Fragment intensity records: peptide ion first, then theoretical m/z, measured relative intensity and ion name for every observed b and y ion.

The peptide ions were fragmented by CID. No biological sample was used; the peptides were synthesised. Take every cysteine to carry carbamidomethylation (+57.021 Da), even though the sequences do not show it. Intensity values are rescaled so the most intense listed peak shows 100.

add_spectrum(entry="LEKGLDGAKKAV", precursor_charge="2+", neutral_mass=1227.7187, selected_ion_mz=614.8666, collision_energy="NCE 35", peak_list={556.327: (100.0, "b11²⁺"), 493.803: (88.1, "y10²⁺"), 520.809: (68.6, "b10²⁺"), 573.372: (46.5, "y6"), 858.504: (37.9, "y9"), 656.361: (37.2, "b6"), 912.515: (20.6, "b9"), 317.218: (13.1, "y3"), 541.334: (13.0, "b5"), 688.399: (12.8, "y7"), 558.325: (11.7, "y11²⁺"), 986.599: (11.4, "y10"), 801.483: (6.6, "y8"), 784.420: (6.3, "b8"), 1040.610: (5.6, "b10"), 428.250: (5.6, "b4"), 243.134: (5.2, "b2"), 371.229: (4.1, "b3"), 445.313: (4.0, "y4"), 516.350: (4.0, "y5"), 401.245: (3.2, "y8²⁺"), 713.383: (2.8, "b7"), 429.756: (2.0, "y9²⁺"), 189.123: (0.7, "y2"), 392.714: (0.6, "b8²⁺"), 357.195: (0.2, "b7²⁺")})

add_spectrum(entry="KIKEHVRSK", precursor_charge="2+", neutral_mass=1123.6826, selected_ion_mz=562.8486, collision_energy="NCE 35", peak_list={498.801: (100.0, "y8²⁺"), 499.324: (65.1, "b4"), 442.259: (37.2, "y7²⁺"), 755.416: (32.0, "y6"), 626.373: (31.2, "y5"), 996.595: (21.1, "y8"), 446.280: (16.4, "b7²⁺"), 489.314: (12.5, "y4"), 390.246: (11.7, "y3"), 370.281: (10.4, "b3"), 883.511: (9.8, "y7"), 636.383: (7.3, "b5"), 735.451: (5.9, "b6"), 378.212: (4.9, "y6²⁺"), 242.186: (3.5, "b2"), 234.145: (2.0, "y2"), 891.552: (0.7, "b7"), 978.584: (0.7, "b8")})

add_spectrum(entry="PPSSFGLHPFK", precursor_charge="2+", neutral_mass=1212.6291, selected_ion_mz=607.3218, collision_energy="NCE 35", peak_list={823.410: (100.0, "b8"), 391.234: (56.8, "y3"), 558.795: (55.6, "y10²⁺"), 534.269: (27.0, "b10²⁺"), 1116.584: (13.0, "y10"), 412.208: (12.8, "b8²⁺"), 1019.531: (11.3, "y9"), 510.269: (11.2, "y9²⁺"), 460.735: (10.2, "b9²⁺"), 294.181: (9.6, "y2"), 1067.531: (8.4, "b10"), 698.398: (6.5, "y6"), 686.351: (6.2, "b7"), 932.499: (5.3, "y8"), 845.467: (5.1, "y7"), 528.293: (4.7, "y4"), 920.462: (4.1, "b9"), 516.245: (3.2, "b5"), 641.377: (2.1, "y5"), 573.267: (1.9, "b6"), 369.177: (1.9, "b4"), 195.113: (1.7, "b2"), 423.237: (1.7, "y7²⁺"), 466.753: (1.3, "y8²⁺"), 282.145: (1.0, "b3"), 321.192: (0.1, "y5²⁺")})

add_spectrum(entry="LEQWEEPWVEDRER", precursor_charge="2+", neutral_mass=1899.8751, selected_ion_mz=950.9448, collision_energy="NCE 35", peak_list={829.882: (100.0, "y12²⁺"), 1086.533: (83.0, "y8"), 460.263: (79.3, "y3"), 608.291: (36.5, "y9²⁺"), 543.770: (36.3, "y8²⁺"), 557.272: (35.3, "b4"), 765.852: (32.6, "y11²⁺"), 815.357: (28.2, "b6"), 1197.557: (23.5, "b9"), 575.290: (23.5, "y4"), 1726.771: (23.4, "b13"), 686.314: (22.9, "b5"), 912.410: (20.1, "b7"), 304.162: (15.4, "y2"), 1215.575: (14.4, "y9"), 894.403: (13.3, "y13²⁺"), 371.193: (12.3, "b3"), 1441.627: (11.7, "b11"), 1326.600: (9.6, "b10"), 803.401: (8.7, "y6"), 704.332: (7.0, "y5"), 495.244: (6.8, "y7²⁺"), 1098.489: (6.4, "b8"), 1597.728: (5.0, "b12"), 799.368: (3.4, "b12²⁺"), 672.813: (2.5, "y10²⁺"), 989.480: (2.1, "y7"), 1344.618: (2.0, "y10"), 863.889: (1.5, "b13²⁺"), 1530.697: (0.9, "y11"), 1658.756: (0.2, "y12")})

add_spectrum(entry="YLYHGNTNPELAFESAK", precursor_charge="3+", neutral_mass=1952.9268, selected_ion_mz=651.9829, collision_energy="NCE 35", peak_list={496.258: (100.0, "y9²⁺"), 595.267: (40.2, "b10²⁺"), 963.432: (38.1, "b8"), 765.414: (33.7, "y7"), 581.293: (30.4, "y5"), 991.509: (25.7, "y9"), 687.328: (21.6, "b12²⁺"), 482.220: (19.5, "b8²⁺"), 634.298: (7.9, "b5"), 434.225: (5.1, "y4"), 530.746: (4.8, "b9²⁺"), 825.383: (4.3, "b14²⁺"), 894.457: (4.1, "y8"), 305.182: (4.1, "y3"), 760.862: (3.9, "b13²⁺"), 895.939: (3.8, "y16²⁺"), 553.280: (3.5, "y10²⁺"), 849.389: (3.4, "b7"), 1189.527: (2.5, "b10"), 383.211: (2.4, "y7²⁺"), 748.341: (2.3, "b6"), 277.155: (2.2, "b2"), 689.336: (1.0, "y13²⁺"), 603.804: (0.9, "y11²⁺"), 218.150: (0.8, "y2"), 425.198: (0.6, "b7²⁺"), 757.865: (0.3, "y14²⁺"), 1105.552: (0.3, "y10"), 440.218: (0.3, "b3"), 291.150: (0.3, "y5²⁺"), 326.669: (0.2, "y6²⁺"), 1060.485: (0.2, "b9"), 1373.648: (0.1, "b12"), 1206.600: (0.1, "y11"), 660.825: (0.1, "y12²⁺"), 1302.611: (0.1, "b11"), 289.142: (0.1, "b4²⁺"), 317.653: (0.1, "b5²⁺"), 1377.664: (0.1, "y13")})

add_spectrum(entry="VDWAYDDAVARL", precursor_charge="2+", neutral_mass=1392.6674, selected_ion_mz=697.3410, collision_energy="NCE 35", peak_list={631.794: (100.0, "b11²⁺"), 922.463: (48.0, "y8"), 590.293: (42.8, "y10²⁺"), 759.400: (28.2, "y7"), 993.500: (18.2, "y9"), 359.240: (17.5, "y3"), 1035.442: (17.0, "b9"), 472.219: (15.2, "b4"), 635.282: (13.6, "b5"), 458.309: (11.0, "y4"), 401.182: (9.8, "b3"), 644.373: (9.3, "y6"), 1106.479: (8.9, "b10"), 936.373: (8.8, "b8"), 288.203: (8.2, "y2"), 529.346: (5.6, "y5"), 750.309: (5.2, "b6"), 1179.579: (4.9, "y10"), 865.336: (3.6, "b7"), 647.807: (1.3, "y11²⁺"), 1294.606: (0.9, "y11"), 215.103: (0.8, "b2"), 1262.580: (0.7, "b11"), 461.735: (0.1, "y8²⁺"), 497.254: (0.1, "y9²⁺")})

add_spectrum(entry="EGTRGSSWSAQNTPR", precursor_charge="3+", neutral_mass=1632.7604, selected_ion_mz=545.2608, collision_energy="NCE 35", peak_list={615.321: (100.0, "y5"), 487.262: (91.8, "y4"), 574.260: (65.7, "b11²⁺"), 501.242: (62.2, "b5"), 681.805: (46.9, "b13²⁺"), 773.390: (45.9, "y7"), 510.231: (44.4, "b10²⁺"), 272.172: (40.1, "y2"), 686.358: (38.5, "y6"), 373.219: (31.3, "y3"), 431.196: (29.0, "b8²⁺"), 474.712: (26.5, "b9²⁺"), 387.199: (24.7, "y7²⁺"), 631.281: (22.9, "b12²⁺"), 480.238: (22.8, "y8²⁺"), 444.220: (20.5, "b4"), 308.164: (18.0, "y5²⁺"), 673.832: (16.5, "y12²⁺"), 675.306: (16.2, "b7"), 861.385: (15.2, "b8"), 175.119: (13.8, "y1"), 343.683: (12.9, "y6²⁺"), 244.135: (11.7, "y4²⁺"), 1019.454: (8.5, "b10"), 724.355: (8.1, "y13²⁺"), 730.332: (7.5, "b14²⁺"), 948.417: (7.4, "b9"), 595.781: (5.7, "y11²⁺"), 288.119: (5.2, "b3"), 187.071: (4.3, "b2"), 187.113: (4.3, "y3²⁺"), 588.274: (3.8, "b6"), 338.156: (3.3, "b7²⁺"), 959.469: (3.2, "y8"), 251.124: (2.5, "b5²⁺"), 1046.501: (1.0, "y9")})

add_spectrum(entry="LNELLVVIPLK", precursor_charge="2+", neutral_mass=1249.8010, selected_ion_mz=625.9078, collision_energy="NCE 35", peak_list={470.261: (100.0, "b4"), 470.334: (100.0, "y4"), 781.482: (82.3, "b7"), 781.555: (82.3, "y7"), 668.471: (69.2, "y6"), 357.177: (63.4, "b3"), 357.250: (63.4, "y3"), 894.566: (49.6, "b8"), 894.639: (49.6, "y8"), 569.366: (45.6, "y10²⁺"), 569.402: (45.6, "y5"), 583.345: (28.0, "b5"), 682.413: (19.6, "b6"), 1023.681: (19.3, "y9"), 228.134: (7.8, "b2"), 1104.703: (4.7, "b10"), 512.344: (2.0, "y9²⁺"), 260.197: (1.5, "y2"), 1137.724: (1.5, "y10"), 991.619: (0.8, "b9"), 285.205: (0.2, "y5²⁺"), 391.281: (0.1, "y7²⁺")})